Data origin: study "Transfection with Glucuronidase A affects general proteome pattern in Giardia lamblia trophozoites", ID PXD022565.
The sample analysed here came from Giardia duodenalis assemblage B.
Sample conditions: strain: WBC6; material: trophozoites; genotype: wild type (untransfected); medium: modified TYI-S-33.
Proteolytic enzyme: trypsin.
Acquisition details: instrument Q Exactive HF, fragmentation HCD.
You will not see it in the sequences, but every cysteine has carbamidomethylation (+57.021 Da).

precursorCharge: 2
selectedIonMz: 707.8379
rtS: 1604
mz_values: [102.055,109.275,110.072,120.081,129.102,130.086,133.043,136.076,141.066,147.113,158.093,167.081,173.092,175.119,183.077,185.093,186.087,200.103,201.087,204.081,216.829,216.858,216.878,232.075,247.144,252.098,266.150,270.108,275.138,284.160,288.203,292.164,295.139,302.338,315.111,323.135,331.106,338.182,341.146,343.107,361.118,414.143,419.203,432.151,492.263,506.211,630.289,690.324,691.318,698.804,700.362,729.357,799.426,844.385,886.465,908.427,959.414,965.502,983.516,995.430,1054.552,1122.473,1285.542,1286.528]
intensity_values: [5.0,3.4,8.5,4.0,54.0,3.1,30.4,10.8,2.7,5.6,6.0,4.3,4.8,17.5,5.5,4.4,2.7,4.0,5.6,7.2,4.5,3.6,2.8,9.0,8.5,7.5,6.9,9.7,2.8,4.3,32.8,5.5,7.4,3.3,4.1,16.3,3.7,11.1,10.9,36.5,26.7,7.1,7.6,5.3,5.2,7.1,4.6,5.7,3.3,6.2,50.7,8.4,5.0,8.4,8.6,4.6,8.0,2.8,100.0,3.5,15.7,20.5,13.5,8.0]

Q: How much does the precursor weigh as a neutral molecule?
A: The calculation (m/z − 1.00728) × 2 returns 1413.661 Da.

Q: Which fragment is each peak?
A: 102.055 (a1), 133.043 (immonium C(cam)), 158.093 (y1-NH3), 167.081 (int. PS-H2O), 173.092 (a2), 175.119 (y1), 183.077 (b2-H2O), 185.093 (int. PS), 201.087 (b2), 204.081 (int. AC-CO), 232.075 (int. AC), 266.150 (int. PSV-H2O), 284.160 (int. PSV), 288.203 (y2), 343.107 (b3-H2O), 361.118 (b3), 414.143 (b4-H2O), 432.151 (b4), 492.263 (y9++), 700.362 (y6), 799.426 (y7), 886.465 (y8), 965.502 (y9-H2O), 983.516 (y9), 1054.552 (y10)

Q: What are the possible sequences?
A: EACAPSVPAEDIR [confident, 99%]
Likely interfering peptide: KYYDDVYEYR/2 at m/z 707.32, with 292.164 (b2), 338.182 (y2), 630.289 (y4), 729.357 (y5), 844.385 (y6), 959.414 (y7), 1122.473 (y8), 1285.542 (y9)